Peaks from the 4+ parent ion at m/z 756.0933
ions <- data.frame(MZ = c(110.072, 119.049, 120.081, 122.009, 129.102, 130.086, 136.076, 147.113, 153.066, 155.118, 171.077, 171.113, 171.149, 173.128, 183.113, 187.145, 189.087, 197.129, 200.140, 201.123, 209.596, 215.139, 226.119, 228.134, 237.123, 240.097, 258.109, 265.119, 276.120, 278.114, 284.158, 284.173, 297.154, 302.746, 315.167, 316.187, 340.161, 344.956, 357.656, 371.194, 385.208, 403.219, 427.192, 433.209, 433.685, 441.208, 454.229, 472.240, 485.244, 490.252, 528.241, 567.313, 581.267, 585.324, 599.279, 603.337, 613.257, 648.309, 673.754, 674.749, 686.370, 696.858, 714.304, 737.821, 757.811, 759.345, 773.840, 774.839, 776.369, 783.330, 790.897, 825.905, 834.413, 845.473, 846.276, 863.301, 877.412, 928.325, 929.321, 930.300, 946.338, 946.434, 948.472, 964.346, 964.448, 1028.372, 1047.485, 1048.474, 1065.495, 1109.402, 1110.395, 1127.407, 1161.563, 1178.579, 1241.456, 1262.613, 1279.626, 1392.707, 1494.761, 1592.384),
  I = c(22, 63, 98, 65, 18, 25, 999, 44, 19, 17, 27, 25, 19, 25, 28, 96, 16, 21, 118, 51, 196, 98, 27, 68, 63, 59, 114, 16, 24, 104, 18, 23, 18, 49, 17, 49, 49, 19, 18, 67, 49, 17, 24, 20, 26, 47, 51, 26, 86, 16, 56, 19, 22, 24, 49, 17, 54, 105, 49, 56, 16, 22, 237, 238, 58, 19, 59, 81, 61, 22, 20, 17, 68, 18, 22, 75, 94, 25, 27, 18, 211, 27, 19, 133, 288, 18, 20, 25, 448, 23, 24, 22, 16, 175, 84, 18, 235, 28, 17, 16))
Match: TPQNSADC[Methylthio]TYNLSSTLTLTSTQYNSHK - firm, 98%
Theoretical neutral mass: 3020.3492 Da
Share of listed intensity explained: 75%
Cleavages seen: 21 of 26
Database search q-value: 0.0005
Marked peaks: imm. H 110.072, y(1)-18 129.102, y(1)-17 130.086, imm. Y 136.076, y(1) 147.113, internal-ST-18 171.077, a(2) 171.113, internal-LS-28 173.128, internal-LS-18 183.113, internal-TL-28 187.145, internal-ST 189.087, internal-TL-18 197.129, internal-NL-28 200.140, internal-LS 201.123, internal-TL 215.139, internal-PQ 226.119, internal-NL 228.134, internal-TY-28 237.123, internal-SST-18 258.109, internal-TY 265.119, internal-SST 276.120, internal-YN 278.114, y(2) 284.173, internal-NLS-18 297.154, internal-NLS 315.167, internal-TLT 316.187, internal-PQN 340.161, internal-STLT 403.219, internal-PQNS 427.192, b(4) 441.208, y(4) 485.244, b(5) 528.241, b(6)-18 581.267, b(6) 599.279, internal-PQNSAD 613.257, y(5) 648.309, y(12)^2 696.858, b(7) 714.304, y(6)-17 759.345, y(6) 776.369, y(14)^2 790.897, y(15)-17^2 825.905, y(15)^2 834.413, b(8)-17 846.276, b(8) 863.301, y(7) 877.412, b(9)-18 946.338, y(8)-18 946.434, b(9) 964.346, y(8) 964.448, y(9)-18 1047.485, y(9)-17 1048.474, y(9) 1065.495, b(10)-18 1109.402, b(10)-17 1110.395, b(10) 1127.407, y(10)-17 1161.563, y(10) 1178.579, b(11) 1241.456, y(11)-17 1262.613, y(11) 1279.626, y(12) 1392.707

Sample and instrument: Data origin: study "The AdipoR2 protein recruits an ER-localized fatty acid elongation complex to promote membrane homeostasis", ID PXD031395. Species listed for the study: Caenorhabditis elegans and Homo sapiens. Experimental condition: strain: HEK293; material: cells; genotype: HA::AdipoR2 stable expression; extract: anti-HA immunoprecipitate; method: Q Exactive HF, HCD. Protein cleavage by trypsin. Fragmentation: HCD.